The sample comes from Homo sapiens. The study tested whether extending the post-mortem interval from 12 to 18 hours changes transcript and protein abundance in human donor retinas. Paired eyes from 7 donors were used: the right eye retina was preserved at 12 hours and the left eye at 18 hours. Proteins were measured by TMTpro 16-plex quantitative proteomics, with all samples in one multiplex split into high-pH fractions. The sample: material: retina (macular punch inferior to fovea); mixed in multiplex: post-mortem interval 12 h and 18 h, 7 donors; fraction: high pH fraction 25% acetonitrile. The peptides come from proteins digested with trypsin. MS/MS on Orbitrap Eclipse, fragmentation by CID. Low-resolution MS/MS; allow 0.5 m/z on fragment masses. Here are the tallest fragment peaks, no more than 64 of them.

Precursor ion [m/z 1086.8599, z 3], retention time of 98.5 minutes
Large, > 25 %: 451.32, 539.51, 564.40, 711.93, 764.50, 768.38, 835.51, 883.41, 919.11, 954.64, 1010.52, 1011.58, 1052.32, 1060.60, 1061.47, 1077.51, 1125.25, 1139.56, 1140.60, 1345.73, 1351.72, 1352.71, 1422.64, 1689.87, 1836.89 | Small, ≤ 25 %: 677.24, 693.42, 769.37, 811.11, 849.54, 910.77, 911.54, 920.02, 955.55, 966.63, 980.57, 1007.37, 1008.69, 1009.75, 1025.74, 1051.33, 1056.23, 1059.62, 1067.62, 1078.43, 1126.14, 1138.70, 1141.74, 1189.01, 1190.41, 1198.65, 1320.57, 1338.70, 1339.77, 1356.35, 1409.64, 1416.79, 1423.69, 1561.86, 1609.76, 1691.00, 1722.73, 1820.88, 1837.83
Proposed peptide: [+304.2071]-YLGDASVEPDPLQM[+15.9949]PTFPPDYGFPER [99%]
Modified residues: a TMTpro tag on the N-terminus and oxidation on M14 | Formula: C143[13C]7H217N31[15N]2O46S | Intensity explained: 58% | Bonds covered: 12 of 25 | Source protein: NADH dehydrogenase [ubiquinone] 1 beta subcomplex subunit 7 (NDUFB7, P17568) | Order not fixed by the main ion series: Y1-S6, P9-D10, P11-L12, P15-F17, Y21-G22, F23-R26
Matched peaks: y9(2+) 539.51; y12(2+) 711.93; y6 768.38; y6 isotope 769.37; y14(2+) 849.54; y7 883.41; b6 911.54; b14(2+) 919.11; y16(2+) 954.64; y8 980.57; b7 1010.52; b7 isotope 1011.58; y18(2+) 1060.60; y9 1077.51; y9 isotope 1078.43; y19(2+) 1125.25; b8 1139.56; b8 isotope 1140.60; b19(2+) 1189.01; b10 1351.72; b10 isotope 1352.71; b22(2+) 1356.35; y12 1422.64; y12 isotope 1423.69; b12 1561.86; b13 1689.87; b13 isotope 1691.00; b14 1836.89; b14 isotope 1837.83